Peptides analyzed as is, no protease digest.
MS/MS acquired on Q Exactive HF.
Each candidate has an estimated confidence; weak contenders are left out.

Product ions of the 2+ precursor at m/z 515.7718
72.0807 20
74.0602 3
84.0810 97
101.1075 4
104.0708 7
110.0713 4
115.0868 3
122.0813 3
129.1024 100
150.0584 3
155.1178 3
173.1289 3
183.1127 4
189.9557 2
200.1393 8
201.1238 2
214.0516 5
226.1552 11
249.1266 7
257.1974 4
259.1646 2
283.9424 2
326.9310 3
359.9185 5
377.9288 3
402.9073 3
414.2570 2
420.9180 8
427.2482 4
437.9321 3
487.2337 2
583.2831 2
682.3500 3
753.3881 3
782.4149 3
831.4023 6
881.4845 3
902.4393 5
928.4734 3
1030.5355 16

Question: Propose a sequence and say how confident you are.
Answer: KASKETHVM (confidence 99%)

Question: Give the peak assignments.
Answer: 72.08 imm V | 74.06 imm T | 84.08 imm K-17 | 101.11 a1 | 110.07 imm H | 150.06 y1 | 183.11 b2-17 | 200.14 b2 | 249.13 y2 | 487.23 y4 | 782.41 b7 | 831.40 y7 | 881.48 b8 | 902.44 y8 | 1030.54 parent

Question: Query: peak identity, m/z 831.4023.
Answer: m/z 831.4023 is assigned as y7, that is, the last 7 residues (SKETHVM), charge 1+.

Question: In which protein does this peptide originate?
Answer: Proteasome activator complex subunit 2 (PSME2, Q9UL46, Homo sapiens), residues 177 to 185.

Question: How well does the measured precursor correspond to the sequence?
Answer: With a calculated m/z of 515.7711, the error comes to +1.3 ppm.